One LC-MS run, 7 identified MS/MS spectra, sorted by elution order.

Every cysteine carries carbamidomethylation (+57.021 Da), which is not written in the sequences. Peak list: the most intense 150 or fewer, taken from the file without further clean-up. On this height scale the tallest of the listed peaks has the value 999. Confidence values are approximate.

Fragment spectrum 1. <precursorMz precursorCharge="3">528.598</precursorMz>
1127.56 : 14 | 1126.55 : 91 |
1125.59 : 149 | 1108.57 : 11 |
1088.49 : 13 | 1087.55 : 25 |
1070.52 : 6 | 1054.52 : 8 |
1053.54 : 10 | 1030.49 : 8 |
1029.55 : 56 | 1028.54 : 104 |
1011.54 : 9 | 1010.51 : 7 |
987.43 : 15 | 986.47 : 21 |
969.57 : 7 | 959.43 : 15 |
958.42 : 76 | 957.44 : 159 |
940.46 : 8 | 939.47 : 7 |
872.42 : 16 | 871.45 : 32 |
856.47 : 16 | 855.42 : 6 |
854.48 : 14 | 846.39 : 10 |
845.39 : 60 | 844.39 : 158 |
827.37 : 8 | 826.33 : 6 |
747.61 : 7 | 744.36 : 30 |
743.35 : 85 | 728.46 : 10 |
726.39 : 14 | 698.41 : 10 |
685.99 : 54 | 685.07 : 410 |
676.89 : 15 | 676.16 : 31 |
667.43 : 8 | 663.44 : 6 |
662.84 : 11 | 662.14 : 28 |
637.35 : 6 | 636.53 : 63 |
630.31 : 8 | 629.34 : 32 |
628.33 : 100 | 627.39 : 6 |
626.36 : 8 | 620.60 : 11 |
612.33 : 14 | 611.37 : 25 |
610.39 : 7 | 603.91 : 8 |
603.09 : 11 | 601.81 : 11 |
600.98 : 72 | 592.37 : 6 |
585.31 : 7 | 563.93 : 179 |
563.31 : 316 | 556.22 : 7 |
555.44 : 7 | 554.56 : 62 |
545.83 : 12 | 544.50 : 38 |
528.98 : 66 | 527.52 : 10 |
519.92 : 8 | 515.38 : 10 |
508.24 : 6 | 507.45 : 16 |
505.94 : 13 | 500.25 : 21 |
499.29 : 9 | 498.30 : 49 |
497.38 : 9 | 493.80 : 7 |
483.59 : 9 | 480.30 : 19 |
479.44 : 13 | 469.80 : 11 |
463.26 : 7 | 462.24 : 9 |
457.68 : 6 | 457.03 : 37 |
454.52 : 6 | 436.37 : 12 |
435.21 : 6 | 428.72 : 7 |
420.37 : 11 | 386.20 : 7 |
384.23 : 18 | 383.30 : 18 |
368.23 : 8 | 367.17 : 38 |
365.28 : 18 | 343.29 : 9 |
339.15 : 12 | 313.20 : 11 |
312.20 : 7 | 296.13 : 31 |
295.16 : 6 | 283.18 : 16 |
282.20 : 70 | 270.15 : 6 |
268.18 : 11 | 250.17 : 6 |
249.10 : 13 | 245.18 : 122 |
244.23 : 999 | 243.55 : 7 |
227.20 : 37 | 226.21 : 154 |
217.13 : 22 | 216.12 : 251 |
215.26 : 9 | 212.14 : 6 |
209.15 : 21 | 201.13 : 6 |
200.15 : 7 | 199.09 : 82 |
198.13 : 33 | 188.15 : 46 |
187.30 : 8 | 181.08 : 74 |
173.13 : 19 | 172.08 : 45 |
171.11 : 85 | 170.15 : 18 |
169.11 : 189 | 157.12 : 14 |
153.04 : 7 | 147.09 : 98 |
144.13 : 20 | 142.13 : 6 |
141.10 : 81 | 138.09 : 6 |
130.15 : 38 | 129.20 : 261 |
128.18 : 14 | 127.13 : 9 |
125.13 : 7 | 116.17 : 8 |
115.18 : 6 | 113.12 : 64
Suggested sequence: TNPALTDQNNRDPK, probability 99%
Mods: none
Cleavages seen: 9 of 13
Order not fixed by the main ion series: T1-N2, N9-D12
Fragment assignments: 244.23: y2 | 685.07: y12^2 | 129.20: y1-H2O | 216.12: b2 | 226.21: y2-H2O | 147.09: y1 | 743.35: y6 | 199.09: b2-NH3 | 600.98: y10^2 | 636.53: y11^2 | 498.30: y4-NH3 | 188.15: a2 | 544.50: y9^2 | 367.17: b4-NH3 | 198.13: b2-H2O | 871.45: y7 | 296.13: b3-NH3 | 744.36: y6+i | 611.37: y5-H2O | 1087.55: y9 | 986.47: y8 | 872.42: y7+i | 987.43: y8+i | 1088.49: y9+i | 499.29: y4-NH3+i | 368.23: b4-NH3+i

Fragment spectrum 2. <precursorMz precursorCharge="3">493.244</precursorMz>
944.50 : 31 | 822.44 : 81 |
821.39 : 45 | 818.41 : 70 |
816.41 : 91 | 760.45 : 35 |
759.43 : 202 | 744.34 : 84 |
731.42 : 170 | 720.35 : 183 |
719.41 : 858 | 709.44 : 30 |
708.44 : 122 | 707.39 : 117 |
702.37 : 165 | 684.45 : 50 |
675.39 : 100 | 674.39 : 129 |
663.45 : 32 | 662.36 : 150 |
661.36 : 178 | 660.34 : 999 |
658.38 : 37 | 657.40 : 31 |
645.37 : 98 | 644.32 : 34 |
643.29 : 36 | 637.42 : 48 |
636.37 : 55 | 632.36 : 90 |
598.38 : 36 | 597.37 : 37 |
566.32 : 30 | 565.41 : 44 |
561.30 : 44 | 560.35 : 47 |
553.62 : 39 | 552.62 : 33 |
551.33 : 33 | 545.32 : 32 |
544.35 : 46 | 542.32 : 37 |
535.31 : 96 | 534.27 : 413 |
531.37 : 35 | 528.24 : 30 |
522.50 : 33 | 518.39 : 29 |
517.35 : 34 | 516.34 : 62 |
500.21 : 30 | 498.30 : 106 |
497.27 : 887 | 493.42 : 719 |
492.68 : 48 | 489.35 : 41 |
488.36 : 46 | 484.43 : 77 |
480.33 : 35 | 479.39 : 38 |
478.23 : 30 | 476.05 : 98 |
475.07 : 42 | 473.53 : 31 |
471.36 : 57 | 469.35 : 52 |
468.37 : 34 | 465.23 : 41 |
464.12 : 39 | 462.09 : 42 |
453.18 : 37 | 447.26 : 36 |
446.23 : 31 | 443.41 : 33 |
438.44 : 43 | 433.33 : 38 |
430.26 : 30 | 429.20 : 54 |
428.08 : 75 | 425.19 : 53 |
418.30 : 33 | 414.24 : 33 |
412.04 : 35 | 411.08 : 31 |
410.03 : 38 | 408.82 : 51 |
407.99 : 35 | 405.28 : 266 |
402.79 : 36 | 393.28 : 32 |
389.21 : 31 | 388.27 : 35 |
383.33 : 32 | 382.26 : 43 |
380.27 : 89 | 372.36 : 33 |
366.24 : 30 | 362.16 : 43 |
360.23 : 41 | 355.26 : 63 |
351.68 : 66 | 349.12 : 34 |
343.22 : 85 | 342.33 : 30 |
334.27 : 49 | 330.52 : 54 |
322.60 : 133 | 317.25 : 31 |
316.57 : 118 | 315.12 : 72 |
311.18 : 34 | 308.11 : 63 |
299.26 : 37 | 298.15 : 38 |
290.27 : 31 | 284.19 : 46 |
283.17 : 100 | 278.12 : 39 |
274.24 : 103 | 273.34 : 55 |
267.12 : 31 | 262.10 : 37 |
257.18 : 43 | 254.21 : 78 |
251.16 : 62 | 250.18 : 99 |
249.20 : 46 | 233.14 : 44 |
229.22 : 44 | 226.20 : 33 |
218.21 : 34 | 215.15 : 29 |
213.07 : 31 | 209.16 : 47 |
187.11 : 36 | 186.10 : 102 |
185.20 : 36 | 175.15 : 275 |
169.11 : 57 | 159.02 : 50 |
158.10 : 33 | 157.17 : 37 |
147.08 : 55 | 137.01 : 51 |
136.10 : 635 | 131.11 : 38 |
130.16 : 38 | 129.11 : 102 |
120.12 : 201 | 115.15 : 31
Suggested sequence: RPQDYVGQEMVR, probability 99%
Mods: none
Cleavages seen: 10 of 11
Order not fixed by the main ion series: R1-P2
Fragment assignments: 660.34: b5 | 497.27: b4 | 719.41: y6 | 136.10: imm(Y) | 534.27: y4 | 175.15: y1 | 405.28: y3 | 759.43: b6 | 720.35: y6+i | 702.37: y6-NH3 | 662.36: y5 | 498.30: b4+i | 274.24: y2 | 129.11: a1 | 645.37: y5-NH3 | 535.31: y4+i | 816.41: b7 | 632.36: a5 | 380.27: b6^2 | 254.21: b2 | 818.41: y7 | 382.26: b3 | 760.45: b6+i | 226.20: a2 | 663.45: y5+i | 944.50: b8

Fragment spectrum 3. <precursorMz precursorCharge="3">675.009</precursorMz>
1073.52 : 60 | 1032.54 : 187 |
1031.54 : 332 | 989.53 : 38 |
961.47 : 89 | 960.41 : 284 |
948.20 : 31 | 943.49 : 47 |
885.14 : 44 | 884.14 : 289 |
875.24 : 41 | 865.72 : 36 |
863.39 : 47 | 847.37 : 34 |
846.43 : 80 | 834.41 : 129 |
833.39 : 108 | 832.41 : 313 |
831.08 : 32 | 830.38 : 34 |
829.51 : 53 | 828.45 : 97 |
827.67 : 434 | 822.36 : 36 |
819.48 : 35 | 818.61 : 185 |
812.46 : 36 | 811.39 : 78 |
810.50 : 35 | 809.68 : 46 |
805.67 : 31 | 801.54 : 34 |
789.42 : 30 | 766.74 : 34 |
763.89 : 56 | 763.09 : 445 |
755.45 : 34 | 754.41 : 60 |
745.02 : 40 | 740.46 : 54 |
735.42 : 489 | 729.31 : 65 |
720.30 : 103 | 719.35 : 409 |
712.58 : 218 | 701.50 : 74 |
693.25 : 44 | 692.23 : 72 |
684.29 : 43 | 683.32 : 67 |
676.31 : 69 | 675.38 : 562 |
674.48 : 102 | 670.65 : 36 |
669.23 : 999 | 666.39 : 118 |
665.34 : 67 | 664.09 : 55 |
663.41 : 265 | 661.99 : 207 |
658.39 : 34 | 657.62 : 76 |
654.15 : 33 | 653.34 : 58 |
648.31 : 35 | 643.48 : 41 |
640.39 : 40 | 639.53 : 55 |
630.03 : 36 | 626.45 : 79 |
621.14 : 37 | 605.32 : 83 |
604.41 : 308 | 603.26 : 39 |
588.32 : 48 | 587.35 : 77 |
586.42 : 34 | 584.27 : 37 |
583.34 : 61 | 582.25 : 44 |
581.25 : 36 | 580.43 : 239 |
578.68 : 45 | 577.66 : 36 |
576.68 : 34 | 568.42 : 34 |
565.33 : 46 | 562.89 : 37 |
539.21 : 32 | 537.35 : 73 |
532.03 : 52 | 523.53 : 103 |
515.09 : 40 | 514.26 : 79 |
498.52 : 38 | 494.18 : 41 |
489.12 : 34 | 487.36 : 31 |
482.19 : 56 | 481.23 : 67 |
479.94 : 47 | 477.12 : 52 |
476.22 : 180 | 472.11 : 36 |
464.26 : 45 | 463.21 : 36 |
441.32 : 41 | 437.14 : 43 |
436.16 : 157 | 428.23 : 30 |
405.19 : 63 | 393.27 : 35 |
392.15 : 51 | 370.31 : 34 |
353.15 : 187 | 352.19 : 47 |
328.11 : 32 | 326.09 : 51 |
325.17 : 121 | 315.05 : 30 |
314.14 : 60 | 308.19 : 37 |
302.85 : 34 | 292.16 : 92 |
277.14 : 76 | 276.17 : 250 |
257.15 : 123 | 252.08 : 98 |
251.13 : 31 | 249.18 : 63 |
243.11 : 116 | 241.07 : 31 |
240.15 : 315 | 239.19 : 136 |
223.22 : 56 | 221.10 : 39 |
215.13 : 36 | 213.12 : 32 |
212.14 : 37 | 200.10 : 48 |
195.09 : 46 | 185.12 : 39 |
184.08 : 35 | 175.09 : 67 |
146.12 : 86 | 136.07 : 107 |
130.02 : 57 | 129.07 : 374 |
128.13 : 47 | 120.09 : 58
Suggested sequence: QQIETTYKAQLDQAETR, probability 99%
Mods: none
Cleavages seen: 15 of 16
Order not fixed by the main ion series: none
Fragment assignments: 669.23: p-H2O^3 | 763.09: y13^2 | 827.67: y14^2 | 719.35: y6 | 129.07: b2^2 | 1031.54: y9 | 832.41: y7 | 604.41: y5 | 884.14: y15^2 | 960.41: y8 | 276.17: y2 | 580.43: y10^2 | 712.58: y12^2 | 661.99: y11^2 | 353.15: b3-NH3 | 1032.54: y9+i | 818.61: y14-H2O^2 | 476.22: y4 | 257.15: b2 | 833.39: y7+i | 136.07: imm(Y) | 720.30: y6+i | 961.47: y8+i | 605.32: y5+i | 175.09: y1 | 405.19: y3 | 477.12: y4+i | 370.31: b3

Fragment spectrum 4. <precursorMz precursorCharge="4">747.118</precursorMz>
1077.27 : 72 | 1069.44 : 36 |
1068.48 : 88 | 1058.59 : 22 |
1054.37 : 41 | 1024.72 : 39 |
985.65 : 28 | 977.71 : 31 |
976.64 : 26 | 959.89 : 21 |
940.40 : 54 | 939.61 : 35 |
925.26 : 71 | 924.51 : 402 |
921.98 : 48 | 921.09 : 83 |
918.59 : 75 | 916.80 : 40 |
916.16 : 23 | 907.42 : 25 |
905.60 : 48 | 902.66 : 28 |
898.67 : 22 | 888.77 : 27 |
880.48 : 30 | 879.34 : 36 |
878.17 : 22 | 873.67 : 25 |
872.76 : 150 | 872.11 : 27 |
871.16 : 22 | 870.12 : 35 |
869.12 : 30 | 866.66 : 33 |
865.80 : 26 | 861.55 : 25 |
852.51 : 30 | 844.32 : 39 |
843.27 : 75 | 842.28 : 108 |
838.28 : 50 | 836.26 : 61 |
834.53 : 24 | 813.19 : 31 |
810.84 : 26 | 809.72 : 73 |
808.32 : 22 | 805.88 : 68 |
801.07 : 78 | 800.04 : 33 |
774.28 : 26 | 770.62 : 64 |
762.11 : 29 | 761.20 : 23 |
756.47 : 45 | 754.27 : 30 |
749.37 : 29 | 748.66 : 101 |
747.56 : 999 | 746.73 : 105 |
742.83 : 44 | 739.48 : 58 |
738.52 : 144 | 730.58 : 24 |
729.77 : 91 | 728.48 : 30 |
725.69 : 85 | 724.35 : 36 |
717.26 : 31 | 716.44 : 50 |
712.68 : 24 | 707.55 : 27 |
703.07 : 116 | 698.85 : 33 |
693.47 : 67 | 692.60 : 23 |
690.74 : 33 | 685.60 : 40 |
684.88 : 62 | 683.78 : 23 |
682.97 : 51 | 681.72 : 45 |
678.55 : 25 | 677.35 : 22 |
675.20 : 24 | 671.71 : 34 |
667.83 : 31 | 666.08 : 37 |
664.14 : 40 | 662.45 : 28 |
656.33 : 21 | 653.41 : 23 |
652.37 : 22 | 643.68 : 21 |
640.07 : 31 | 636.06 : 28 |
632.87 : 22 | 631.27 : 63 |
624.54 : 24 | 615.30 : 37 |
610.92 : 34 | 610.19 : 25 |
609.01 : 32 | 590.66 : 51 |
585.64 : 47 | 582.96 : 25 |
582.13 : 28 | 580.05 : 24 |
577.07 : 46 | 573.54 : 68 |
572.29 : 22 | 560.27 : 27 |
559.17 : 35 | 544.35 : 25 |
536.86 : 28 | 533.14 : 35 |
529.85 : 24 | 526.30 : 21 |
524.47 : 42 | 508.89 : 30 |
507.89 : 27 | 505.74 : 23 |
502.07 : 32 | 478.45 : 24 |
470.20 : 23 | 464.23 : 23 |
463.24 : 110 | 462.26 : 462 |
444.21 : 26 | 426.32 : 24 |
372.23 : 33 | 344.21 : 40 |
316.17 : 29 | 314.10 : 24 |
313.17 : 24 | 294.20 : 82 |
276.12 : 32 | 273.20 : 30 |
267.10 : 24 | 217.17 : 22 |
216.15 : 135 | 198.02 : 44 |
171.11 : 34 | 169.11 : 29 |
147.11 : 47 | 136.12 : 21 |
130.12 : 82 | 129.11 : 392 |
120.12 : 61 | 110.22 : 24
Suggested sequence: SKGVSLIGHHETGGAVSHYESQFDPAFK, probability 99%
Mods: none
Cleavages seen: 14 of 27
Order not fixed by the main ion series: S1-K2, S5-L6, G8-H9, H10-E11, T12-A15, V16-S17, H18-Y19, E20-S21, Q22-D24, P25-A26
Fragment assignments: 462.26: y4 | 924.51: y26^3 | 129.11: y1-H2O | 216.15: b2 | 463.24: y4+i | 842.28: y15^2 or b24^3 | 1068.48: y9 | 921.09: y17^2 | 294.20: y2 | 809.72: b17^2 | 573.54: b11^2 | 684.88: y11^2 | 120.12: imm(F) | 716.44: b15^2 | 147.11: y1 | 1054.37: y19^2 | 685.60: b7 | 1069.44: y9+i | 372.23: b4 | 852.51: y7 | 273.20: b3 | 572.29: b6 | 136.12: imm(Y)

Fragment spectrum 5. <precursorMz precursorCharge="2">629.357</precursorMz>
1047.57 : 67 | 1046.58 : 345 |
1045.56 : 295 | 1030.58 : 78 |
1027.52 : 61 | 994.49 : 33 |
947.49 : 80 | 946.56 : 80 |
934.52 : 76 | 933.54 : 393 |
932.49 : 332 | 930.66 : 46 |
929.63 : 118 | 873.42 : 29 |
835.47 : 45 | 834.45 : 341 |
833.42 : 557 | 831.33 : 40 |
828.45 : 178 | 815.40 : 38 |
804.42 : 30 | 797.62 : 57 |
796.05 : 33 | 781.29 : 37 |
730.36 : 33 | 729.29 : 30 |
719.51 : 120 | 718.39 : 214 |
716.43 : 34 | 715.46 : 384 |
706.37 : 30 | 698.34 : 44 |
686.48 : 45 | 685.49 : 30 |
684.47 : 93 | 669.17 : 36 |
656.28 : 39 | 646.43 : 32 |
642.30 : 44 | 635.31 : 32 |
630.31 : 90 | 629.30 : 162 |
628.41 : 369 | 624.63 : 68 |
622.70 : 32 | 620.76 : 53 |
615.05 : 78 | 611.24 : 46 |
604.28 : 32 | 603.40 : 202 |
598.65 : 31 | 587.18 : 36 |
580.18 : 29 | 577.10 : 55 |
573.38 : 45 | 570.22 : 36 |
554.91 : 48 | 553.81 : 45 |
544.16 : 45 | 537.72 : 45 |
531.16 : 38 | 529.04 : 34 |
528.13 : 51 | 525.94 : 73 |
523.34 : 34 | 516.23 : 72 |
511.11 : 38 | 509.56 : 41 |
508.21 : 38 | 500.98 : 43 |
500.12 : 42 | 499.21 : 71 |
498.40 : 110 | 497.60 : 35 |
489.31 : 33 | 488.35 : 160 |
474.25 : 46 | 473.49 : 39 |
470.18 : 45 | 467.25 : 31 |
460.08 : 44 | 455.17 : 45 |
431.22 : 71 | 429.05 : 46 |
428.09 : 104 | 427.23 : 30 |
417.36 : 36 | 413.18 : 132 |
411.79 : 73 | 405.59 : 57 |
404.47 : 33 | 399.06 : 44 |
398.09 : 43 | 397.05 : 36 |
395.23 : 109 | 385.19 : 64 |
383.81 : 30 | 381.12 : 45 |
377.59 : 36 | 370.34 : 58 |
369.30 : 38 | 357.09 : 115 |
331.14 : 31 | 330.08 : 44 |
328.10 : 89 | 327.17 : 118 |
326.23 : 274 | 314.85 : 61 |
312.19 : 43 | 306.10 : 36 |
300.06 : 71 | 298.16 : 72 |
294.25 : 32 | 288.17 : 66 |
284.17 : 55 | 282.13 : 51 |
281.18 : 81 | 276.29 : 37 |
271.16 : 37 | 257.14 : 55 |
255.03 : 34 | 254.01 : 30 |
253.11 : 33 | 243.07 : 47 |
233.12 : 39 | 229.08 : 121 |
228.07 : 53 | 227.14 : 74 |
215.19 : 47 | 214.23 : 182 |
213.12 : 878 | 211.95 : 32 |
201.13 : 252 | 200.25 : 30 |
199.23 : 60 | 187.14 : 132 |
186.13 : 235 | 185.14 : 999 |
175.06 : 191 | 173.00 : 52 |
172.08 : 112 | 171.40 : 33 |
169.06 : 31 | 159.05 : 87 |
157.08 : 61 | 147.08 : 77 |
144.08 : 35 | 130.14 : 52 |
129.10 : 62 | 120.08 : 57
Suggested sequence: VLLVDDDTVLR, probability 99%
Mods: none
Cleavages seen: 8 of 10
Order not fixed by the main ion series: V1-L2, T8-V9
Fragment assignments: 185.14: a2 | 213.12: b2 | 833.42: y7 | 834.45: y7+i | 932.49: y8 | 1045.56: y9 | 326.23: b3 | 718.39: y6 | 603.40: y5 | 175.06: y1 | 488.35: y4 | 719.51: y6+i | 288.17: y2 | 157.08: y1-H2O | 1027.52: y9-H2O | 369.30: y3-H2O | 815.40: y7-H2O | 489.31: y4+i | 604.28: y5+i

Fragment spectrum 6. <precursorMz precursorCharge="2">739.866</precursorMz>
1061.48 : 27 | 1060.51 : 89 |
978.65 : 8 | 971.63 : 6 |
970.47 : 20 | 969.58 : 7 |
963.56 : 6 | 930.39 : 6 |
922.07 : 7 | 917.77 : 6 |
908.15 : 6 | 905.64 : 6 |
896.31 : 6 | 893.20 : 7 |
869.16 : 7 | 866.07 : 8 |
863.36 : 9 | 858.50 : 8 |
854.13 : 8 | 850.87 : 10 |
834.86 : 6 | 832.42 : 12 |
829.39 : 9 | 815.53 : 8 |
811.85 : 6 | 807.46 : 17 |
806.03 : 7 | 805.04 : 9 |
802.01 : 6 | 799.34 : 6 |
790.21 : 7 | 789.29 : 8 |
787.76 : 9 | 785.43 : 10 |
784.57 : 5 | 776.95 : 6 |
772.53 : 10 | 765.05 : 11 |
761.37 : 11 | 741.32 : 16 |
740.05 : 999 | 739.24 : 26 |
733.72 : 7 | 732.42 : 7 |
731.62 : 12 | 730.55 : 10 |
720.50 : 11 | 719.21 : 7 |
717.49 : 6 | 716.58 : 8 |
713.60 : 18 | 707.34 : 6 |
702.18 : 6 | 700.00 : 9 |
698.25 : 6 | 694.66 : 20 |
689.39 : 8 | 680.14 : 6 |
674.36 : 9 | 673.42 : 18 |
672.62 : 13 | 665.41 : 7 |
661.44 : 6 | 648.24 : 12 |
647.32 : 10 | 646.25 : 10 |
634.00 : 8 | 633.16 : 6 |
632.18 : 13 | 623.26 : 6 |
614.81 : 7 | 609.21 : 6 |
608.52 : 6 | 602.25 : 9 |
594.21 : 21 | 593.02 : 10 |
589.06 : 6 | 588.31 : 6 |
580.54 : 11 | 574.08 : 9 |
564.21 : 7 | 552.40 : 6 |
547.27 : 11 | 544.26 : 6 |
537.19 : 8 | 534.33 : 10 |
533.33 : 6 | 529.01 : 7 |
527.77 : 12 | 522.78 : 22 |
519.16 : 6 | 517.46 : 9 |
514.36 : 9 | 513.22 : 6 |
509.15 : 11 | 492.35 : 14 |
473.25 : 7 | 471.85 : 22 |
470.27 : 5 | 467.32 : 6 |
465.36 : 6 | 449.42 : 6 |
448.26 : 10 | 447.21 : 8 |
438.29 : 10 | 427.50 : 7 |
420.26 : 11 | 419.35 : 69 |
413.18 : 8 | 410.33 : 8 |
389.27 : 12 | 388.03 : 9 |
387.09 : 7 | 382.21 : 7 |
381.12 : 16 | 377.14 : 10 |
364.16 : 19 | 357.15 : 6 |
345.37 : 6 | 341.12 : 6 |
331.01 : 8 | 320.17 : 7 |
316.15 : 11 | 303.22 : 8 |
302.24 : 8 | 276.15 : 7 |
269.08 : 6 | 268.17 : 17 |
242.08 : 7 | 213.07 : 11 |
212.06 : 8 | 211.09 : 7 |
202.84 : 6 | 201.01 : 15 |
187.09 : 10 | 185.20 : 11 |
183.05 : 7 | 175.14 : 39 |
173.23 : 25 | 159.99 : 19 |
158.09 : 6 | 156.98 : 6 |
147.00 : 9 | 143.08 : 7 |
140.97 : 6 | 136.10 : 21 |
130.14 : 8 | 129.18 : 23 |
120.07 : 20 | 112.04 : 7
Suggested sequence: [-17.0265]-QRLQYCIDLMR, probability 99%
Mods: cyclisation to pyroglutamate on the N-terminus
Cleavages seen: 8 of 10
Order not fixed by the main ion series: L3-Q4, L9-M10
Fragment assignments: 1060.51: b8 | 419.35: y3 | 175.14: y1 | 1061.48: b8+i | 136.10: imm(Y) | 970.47: y7 | 364.16: b3-NH3 | 807.46: y6 | 268.17: b2 | 492.35: b4-NH3 | 832.42: b6 | 420.26: y3+i | 647.32: y5 | 534.33: y4 | 112.04: b1 | 971.63: y7+i

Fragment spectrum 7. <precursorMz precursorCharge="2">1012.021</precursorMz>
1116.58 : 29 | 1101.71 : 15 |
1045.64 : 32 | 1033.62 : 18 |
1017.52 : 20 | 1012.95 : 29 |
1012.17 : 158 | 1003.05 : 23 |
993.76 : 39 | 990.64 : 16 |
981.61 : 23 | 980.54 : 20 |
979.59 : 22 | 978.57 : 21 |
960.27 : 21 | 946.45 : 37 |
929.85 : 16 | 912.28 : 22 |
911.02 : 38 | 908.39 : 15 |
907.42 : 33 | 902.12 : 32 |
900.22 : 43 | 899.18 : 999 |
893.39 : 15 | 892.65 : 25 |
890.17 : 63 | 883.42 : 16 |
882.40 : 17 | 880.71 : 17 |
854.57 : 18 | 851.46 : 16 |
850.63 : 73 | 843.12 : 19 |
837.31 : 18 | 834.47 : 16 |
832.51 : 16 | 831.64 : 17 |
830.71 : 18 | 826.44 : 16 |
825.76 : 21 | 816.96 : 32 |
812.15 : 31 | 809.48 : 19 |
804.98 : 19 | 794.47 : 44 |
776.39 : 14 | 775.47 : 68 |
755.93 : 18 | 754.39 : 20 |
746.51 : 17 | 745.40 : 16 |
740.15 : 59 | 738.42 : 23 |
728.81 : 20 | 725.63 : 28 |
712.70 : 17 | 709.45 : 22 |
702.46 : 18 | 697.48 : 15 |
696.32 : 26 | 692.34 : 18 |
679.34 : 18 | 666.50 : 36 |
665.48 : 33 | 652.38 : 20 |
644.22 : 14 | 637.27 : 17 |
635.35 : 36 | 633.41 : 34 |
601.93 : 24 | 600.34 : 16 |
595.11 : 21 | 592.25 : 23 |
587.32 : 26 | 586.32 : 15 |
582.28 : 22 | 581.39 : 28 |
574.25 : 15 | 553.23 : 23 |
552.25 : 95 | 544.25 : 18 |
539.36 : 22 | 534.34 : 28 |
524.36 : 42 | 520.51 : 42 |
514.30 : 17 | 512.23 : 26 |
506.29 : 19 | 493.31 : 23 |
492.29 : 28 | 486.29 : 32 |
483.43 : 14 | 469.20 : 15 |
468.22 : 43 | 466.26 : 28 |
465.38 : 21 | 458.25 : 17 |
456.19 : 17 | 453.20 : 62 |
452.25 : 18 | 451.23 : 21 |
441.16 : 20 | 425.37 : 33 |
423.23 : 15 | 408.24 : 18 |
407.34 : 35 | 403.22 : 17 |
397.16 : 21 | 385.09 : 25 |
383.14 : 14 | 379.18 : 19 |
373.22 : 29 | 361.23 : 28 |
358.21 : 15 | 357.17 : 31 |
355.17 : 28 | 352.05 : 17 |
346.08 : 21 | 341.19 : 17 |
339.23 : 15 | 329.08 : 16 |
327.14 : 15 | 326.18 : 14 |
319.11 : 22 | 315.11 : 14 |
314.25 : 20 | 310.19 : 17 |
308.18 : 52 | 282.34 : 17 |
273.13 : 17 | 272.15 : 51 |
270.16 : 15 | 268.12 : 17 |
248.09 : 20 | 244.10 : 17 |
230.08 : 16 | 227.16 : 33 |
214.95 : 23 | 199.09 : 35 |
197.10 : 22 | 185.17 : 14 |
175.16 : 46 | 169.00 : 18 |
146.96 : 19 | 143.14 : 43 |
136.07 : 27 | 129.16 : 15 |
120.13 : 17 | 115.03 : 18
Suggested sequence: SLDHVIELAVDEDALVER, probability 90%
Mods: none
Cleavages seen: 9 of 17
Order not fixed by the main ion series: S1-H4, D11-D13, A14-E17
Fragment assignments: 552.25: b5 | 453.20: b4 | 175.16: y1 | 794.47: b7 | 524.36: a5 | 946.45: y8 | 907.42: b8 | 665.48: b6 | 1116.58: y10 | 534.34: b5-H2O | 587.32: y5 | 553.23: b5+i | 978.57: b9 | 908.39: b8+i

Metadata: Species listed for the study: Rhizobium sp. Leaf68 and Sphingomonas sp. Leaf257. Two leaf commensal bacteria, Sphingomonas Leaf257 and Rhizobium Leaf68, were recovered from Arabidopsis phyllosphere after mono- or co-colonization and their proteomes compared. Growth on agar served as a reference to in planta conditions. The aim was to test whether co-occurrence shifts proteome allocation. enzyme=trypsin. Precursors were fragmented using HCD; instrument: Orbitrap Fusion. Fragment masses are of low resolution, good to about 0.5 m/z.